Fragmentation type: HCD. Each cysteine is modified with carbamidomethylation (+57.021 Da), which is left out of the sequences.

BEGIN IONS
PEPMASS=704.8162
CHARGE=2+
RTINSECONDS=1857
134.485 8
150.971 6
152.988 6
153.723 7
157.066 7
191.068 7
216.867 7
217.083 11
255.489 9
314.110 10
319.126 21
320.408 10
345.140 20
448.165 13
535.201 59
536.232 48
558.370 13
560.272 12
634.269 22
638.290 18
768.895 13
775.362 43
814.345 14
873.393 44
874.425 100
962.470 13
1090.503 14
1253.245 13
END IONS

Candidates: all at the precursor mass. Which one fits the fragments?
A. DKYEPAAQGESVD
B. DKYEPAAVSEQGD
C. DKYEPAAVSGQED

B, sequence DKYEPAAVSEQGD.

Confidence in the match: 99%
Fragment ions: y(2) 191.068 | internal SE 217.083 | y(3) 319.126 | internal SEQ 345.140 | y(4) 448.165 | y(5) 535.201 | b(4) 536.232 | y(6) 634.269 | b(12) 2+ 638.290 | b(7) 775.362 | y(9) 873.393 | b(8) 874.425 | b(10) 1090.503